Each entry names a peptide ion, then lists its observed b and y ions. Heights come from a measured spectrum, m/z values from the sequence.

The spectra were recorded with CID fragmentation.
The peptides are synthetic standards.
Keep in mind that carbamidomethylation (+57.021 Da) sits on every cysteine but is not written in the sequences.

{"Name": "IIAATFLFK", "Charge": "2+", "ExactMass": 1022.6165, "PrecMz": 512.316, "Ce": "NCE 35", "peak_list": [[147.11, 1, "y1"], [227.18, 21, "b2"], [294.18, 1, "y2"], [298.21, 4, "b3"], [369.25, 2, "b4"], [399.23, 1, "y7++"], [407.27, 1, "y3"], [455.77, 1, "y8++"], [470.30, 1, "b5"], [554.33, 2, "y4"], [617.37, 1, "b6"], [655.38, 5, "y5"], [726.42, 8, "y6"], [730.45, 1, "b7"], [797.46, 100, "y7"], [877.52, 1, "b8"], [910.54, 2, "y8"]]}

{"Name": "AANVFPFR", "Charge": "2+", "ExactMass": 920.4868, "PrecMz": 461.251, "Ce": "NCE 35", "peak_list": [[143.08, 2, "b2"], [175.12, 1, "y1"], [257.12, 12, "b3"], [283.66, 1, "y4++"], [322.19, 1, "y2"], [333.19, 1, "y5++"], [356.19, 50, "b4"], [390.21, 28, "y6++"], [419.24, 36, "y3"], [425.73, 2, "y7++"], [503.26, 19, "b5"], [566.31, 100, "y4"], [600.31, 1, "b6"], [665.38, 11, "y5"], [747.38, 1, "b7"], [779.42, 9, "y6"], [850.46, 1, "y7"]]}

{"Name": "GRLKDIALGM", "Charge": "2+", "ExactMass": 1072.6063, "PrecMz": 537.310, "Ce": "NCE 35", "peak_list": [[207.08, 5, "y2"], [214.13, 1, "b2"], [320.16, 9, "y3"], [327.21, 2, "b3"], [342.21, 6, "b6++"], [374.21, 1, "y7++"], [377.73, 6, "b7++"], [391.20, 3, "y4"], [434.27, 22, "b8++"], [455.31, 8, "b4"], [462.78, 20, "b9++"], [504.29, 9, "y5"], [508.80, 100, "y9++"], [570.34, 18, "b5"], [619.31, 1, "y6"], [683.42, 13, "b6"], [747.41, 1, "y7"], [754.46, 22, "b7"], [860.49, 2, "y8"], [867.54, 8, "b8"], [924.56, 5, "b9"], [1016.59, 1, "y9"]]}

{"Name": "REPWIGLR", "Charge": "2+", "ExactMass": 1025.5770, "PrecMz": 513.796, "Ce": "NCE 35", "peak_list": [[175.12, 19, "y1"], [285.15, 1, "b4++"], [286.15, 24, "b2"], [288.20, 2, "y2"], [322.70, 1, "y5++"], [341.69, 1, "b5++"], [345.22, 7, "y3"], [370.20, 3, "b6++"], [371.22, 6, "y6++"], [383.20, 1, "b3"], [426.74, 1, "b7++"], [435.75, 1, "y7++"], [458.31, 7, "y4"], [569.28, 13, "b4"], [644.39, 4, "y5"], [682.37, 26, "b5"], [739.39, 24, "b6"], [741.44, 100, "y6"], [852.47, 41, "b7"], [870.48, 29, "y7"]]}

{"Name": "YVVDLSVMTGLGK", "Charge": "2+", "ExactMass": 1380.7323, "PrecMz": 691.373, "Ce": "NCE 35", "peak_list": [[204.13, 5, "y2"], [263.14, 28, "b2"], [317.22, 6, "y3"], [353.20, 1, "y7++"], [362.21, 7, "b3"], [374.24, 16, "y4"], [453.26, 1, "y9++"], [475.29, 24, "y5"], [477.23, 14, "b4"], [560.31, 13, "y11++"], [590.32, 31, "b5"], [606.33, 42, "y6"], [609.84, 1, "y12++"], [677.35, 14, "b6"], [705.40, 31, "y7"], [776.42, 10, "b7"], [792.43, 81, "y8"], [905.51, 22, "y9"], [907.46, 9, "b8"], [1008.51, 8, "b9"], [1020.54, 53, "y10"], [1065.53, 4, "b10"], [1119.61, 100, "y11"], [1178.61, 20, "b11"], [1218.68, 2, "y12"], [1235.63, 3, "b12"]]}

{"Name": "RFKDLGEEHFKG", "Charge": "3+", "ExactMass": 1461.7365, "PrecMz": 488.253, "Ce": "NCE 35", "peak_list": [[152.59, 1, "b2++"], [176.10, 1, "y3++"], [204.13, 9, "y2"], [244.63, 2, "y4++"], [274.15, 6, "b4++"], [304.18, 8, "b2"], [309.16, 2, "y5++"], [330.70, 15, "b5++"], [351.20, 15, "y3"], [359.21, 3, "b6++"], [373.68, 9, "y6++"], [402.19, 8, "y7++"], [423.73, 8, "b7++"], [432.27, 20, "b3"], [458.73, 33, "y8++"], [488.25, 1, "b8++"], [488.26, 1, "y4"], [516.24, 2, "y9++"], [547.30, 36, "b4"], [556.78, 88, "b9++"], [580.29, 3, "y10++"], [617.30, 15, "y5"], [630.31, 100, "b10++"], [660.38, 6, "b5"], [694.36, 4, "b11++"], [717.40, 2, "b6"], [746.35, 8, "y6"], [803.37, 12, "y7"], [846.45, 4, "b7"], [916.45, 2, "y8"], [975.49, 1, "b8"], [1031.48, 1, "y9"], [1112.55, 1, "b9"], [1159.57, 1, "y10"]]}

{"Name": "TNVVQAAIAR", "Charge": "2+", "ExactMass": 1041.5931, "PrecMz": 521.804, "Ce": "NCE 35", "peak_list": [[175.12, 2, "y1"], [216.10, 22, "b2"], [246.16, 10, "y2"], [251.16, 1, "y5++"], [315.17, 25, "b3"], [315.19, 25, "y6++"], [359.24, 11, "y3"], [364.72, 1, "y7++"], [414.23, 18, "b4"], [414.26, 18, "y8++"], [430.28, 10, "y4"], [471.28, 1, "y9++"], [501.31, 19, "y5"], [542.29, 4, "b5"], [613.33, 5, "b6"], [629.37, 100, "y6"], [684.37, 6, "b7"], [728.44, 65, "y7"], [797.45, 7, "b8"], [827.51, 22, "y8"], [868.49, 2, "b9"], [941.55, 1, "y9"]]}

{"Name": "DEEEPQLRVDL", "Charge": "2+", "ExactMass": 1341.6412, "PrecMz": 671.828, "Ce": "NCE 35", "peak_list": [[245.08, 13, "b2"], [247.13, 9, "y2"], [308.19, 1, "y5++"], [346.20, 5, "y3"], [372.22, 1, "y6++"], [374.12, 14, "b3"], [420.75, 7, "y7++"], [485.27, 9, "y8++"], [499.23, 10, "b8++"], [502.30, 36, "y4"], [503.16, 46, "b4"], [548.77, 9, "b9++"], [549.79, 13, "y9++"], [600.21, 1, "b5"], [606.28, 58, "b10++"], [614.31, 2, "y10++"], [615.38, 11, "y5"], [728.27, 5, "b6"], [743.44, 2, "y6"], [840.49, 100, "y7"], [841.36, 68, "b7"], [969.54, 19, "y8"], [997.46, 17, "b8"], [1096.53, 26, "b9"], [1098.58, 7, "y9"], [1211.55, 2, "b10"]]}

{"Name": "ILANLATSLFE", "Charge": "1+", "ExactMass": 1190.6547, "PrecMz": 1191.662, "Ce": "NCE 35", "peak_list": [[408.21, 1, "y3"], [412.26, 2, "b4"], [495.24, 1, "y4"], [525.34, 4, "b5"], [596.29, 10, "y5"], [596.38, 10, "b6"], [667.33, 8, "y6"], [697.42, 11, "b7"], [780.41, 4, "y7"], [784.46, 29, "b8"], [894.46, 6, "y8"], [897.54, 75, "b9"], [965.49, 29, "y9"], [1044.61, 100, "b10"], [1078.58, 3, "y10"]]}

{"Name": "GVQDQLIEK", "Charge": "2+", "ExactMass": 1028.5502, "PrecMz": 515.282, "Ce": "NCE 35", "peak_list": [[147.11, 1, "y1"], [157.10, 4, "b2"], [276.16, 14, "y2"], [285.16, 8, "b3"], [315.69, 1, "y5++"], [373.21, 1, "y6++"], [389.24, 13, "y3"], [400.18, 3, "b4"], [437.24, 100, "y7++"], [486.77, 4, "y8++"], [502.32, 7, "y4"], [528.24, 3, "b5"], [630.38, 6, "y5"], [641.33, 8, "b6"], [745.41, 30, "y6"], [754.41, 14, "b7"], [873.47, 24, "y7"], [883.45, 11, "b8"], [972.54, 1, "y8"]]}

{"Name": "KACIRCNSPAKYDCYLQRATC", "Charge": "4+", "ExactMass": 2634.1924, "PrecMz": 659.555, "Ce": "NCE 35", "peak_list": [[200.14, 1, "b2"], [210.46, 1, "b5+++"], [237.13, 1, "b4++"], [254.12, 1, "y4++"], [280.10, 6, "y2"], [315.18, 1, "b5++"], [318.15, 2, "y5++"], [351.13, 1, "y3"], [360.17, 1, "b3"], [363.18, 1, "b9+++"], [374.69, 2, "y6++"], [395.20, 2, "b6++"], [429.55, 2, "b11+++"], [452.22, 2, "b7++"], [456.22, 3, "y7++"], [473.25, 4, "b4"], [483.91, 3, "b12+++"], [493.22, 2, "y11+++"], [495.73, 4, "b8++"], [507.23, 17, "y4"], [516.90, 9, "y12+++"], [536.24, 4, "y8++"], [544.26, 3, "b9++"], [549.25, 3, "y13+++"], [575.59, 5, "b14+++"], [578.26, 3, "y14+++"], [579.78, 17, "b10++"], [629.36, 6, "b5"], [629.95, 11, "b15+++"], [635.29, 34, "y5"], [669.62, 2, "y16+++"], [675.28, 2, "y10++"], [710.33, 6, "b17+++"], [721.66, 5, "y17+++"], [725.36, 10, "b12++"], [739.33, 5, "y11++"], [748.38, 36, "y6"], [759.35, 12, "y18+++"], [762.36, 13, "b18+++"], [774.85, 10, "y12++"], [782.87, 20, "b13++"], [786.04, 17, "b19+++"], [789.39, 3, "b6"], [819.72, 48, "b20+++"], [823.38, 16, "y13++"], [836.37, 100, "y20+++"], [866.89, 5, "y14++"], [903.43, 3, "b7"], [911.44, 14, "y7"], [944.42, 7, "b15++"], [990.46, 2, "b8"], [1000.96, 3, "b16++"], [1003.93, 2, "y16++"], [1071.47, 16, "y8"], [1087.51, 1, "b9"], [1138.52, 2, "y18++"], [1158.55, 2, "b10"], [1178.56, 1, "b19++"], [1186.50, 4, "y9"], [1218.54, 1, "y19++"], [1286.65, 1, "b11"], [1349.56, 3, "y10"], [1449.71, 1, "b12"], [1477.66, 1, "y11"], [1548.69, 1, "y12"], [1645.75, 1, "y13"], [1732.78, 1, "y14"]]}

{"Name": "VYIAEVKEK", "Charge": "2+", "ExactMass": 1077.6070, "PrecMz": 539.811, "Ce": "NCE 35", "peak_list": [[263.14, 41, "b2"], [276.16, 3, "y2"], [316.68, 1, "y5++"], [352.20, 1, "y6++"], [376.22, 10, "b3"], [402.24, 1, "b7++"], [404.25, 5, "y3"], [408.74, 27, "y7++"], [447.26, 14, "b4"], [490.28, 27, "y8++"], [503.32, 15, "y4"], [576.30, 4, "b5"], [632.36, 19, "y5"], [675.37, 4, "b6"], [703.40, 70, "y6"], [803.47, 1, "b7"], [816.48, 100, "y7"], [932.51, 7, "b8"], [979.55, 5, "y8"]]}

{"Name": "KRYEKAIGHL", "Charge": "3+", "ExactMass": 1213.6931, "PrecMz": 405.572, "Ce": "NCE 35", "peak_list": [[132.10, 6, "y1"], [143.11, 1, "b2++"], [220.14, 1, "y4++"], [255.66, 3, "y5++"], [269.16, 5, "y2"], [285.20, 1, "b2"], [289.16, 1, "b4++"], [319.70, 8, "y6++"], [326.18, 16, "y3"], [353.21, 35, "b5++"], [384.22, 1, "y7++"], [388.72, 11, "b6++"], [439.27, 17, "y4"], [445.27, 5, "b7++"], [448.27, 1, "b3"], [465.76, 3, "y8++"], [473.78, 3, "b8++"], [510.30, 30, "y5"], [542.31, 100, "b9++"], [543.81, 17, "y9++"], [577.31, 9, "b4"], [638.40, 1, "y6"], [705.40, 2, "b5"], [767.44, 1, "y7"], [776.44, 1, "b6"], [889.53, 1, "b7"], [930.50, 1, "y8"], [946.55, 1, "b8"]]}